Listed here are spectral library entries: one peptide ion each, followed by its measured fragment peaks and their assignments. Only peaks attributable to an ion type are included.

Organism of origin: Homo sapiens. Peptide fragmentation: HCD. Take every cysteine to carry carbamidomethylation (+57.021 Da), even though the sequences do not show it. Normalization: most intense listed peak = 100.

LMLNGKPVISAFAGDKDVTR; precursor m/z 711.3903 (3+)
1) (120.081 52.44) [immonium F]
2) (175.119 22.87) [y1]
3) (217.137 62.29) [a2]
4) (245.132 55.05) [b2]
5) (375.235 26.55) [y3]
6) (583.803 90.66) [y11^2]
7) (618.358 16.43) [y5]
8) (640.345 47.43) [y12^2]
9) (673.696 15.96) [y19^3]
10) (738.397 100.00) [y14^2]
11) (790.420 68.24) [y7]
12) (830.960 18.87) [y16^2]
13) (831.461 21.33) [y16^2+i]
14) (861.446 51.15) [y8]
15) (887.983 20.00) [y17^2]
16) (944.523 29.76) [y18^2]
17) (1008.512 34.43) [y9]
18) (1166.592 62.85) [y11]
19) (1279.681 26.68) [y12]
20) (1475.792 36.38) [y14]
Confidence: 99%

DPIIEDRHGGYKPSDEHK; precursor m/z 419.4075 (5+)
1) (110.072 34.49) [immonium H]
2) (129.102 100.00) [y1-H2O]
3) (130.086 19.44) [y1-NH3]
4) (136.076 13.50) [immonium Y]
5) (147.113 19.03) [y1]
6) (185.092 10.62) [a2]
7) (213.087 9.22) [b2]
8) (266.161 10.22) [y2-H2O]
9) (284.172 18.21) [y2]
10) (326.168 9.69) [b3]
11) (347.662 15.52) [y6-H2O^2]
12) (356.667 18.63) [y6^2]
13) (395.204 9.59) [y3-H2O]
14) (396.399 10.14) [y17^5]
15) (396.603 9.68) [y17^5+i]
16) (413.214 8.48) [y3]
17) (509.241 8.88) [y13^3]
18) (509.575 9.97) [y13^3+i]
19) (552.257 34.58) [y14^3]
20) (566.221 14.73) [int(PSDEH)]
21) (589.952 27.93) [y15^3]
22) (615.272 11.16) [y5]
23) (694.315 23.34) [y6-H2O]
24) (712.325 40.01) [y6]
Confidence: 99%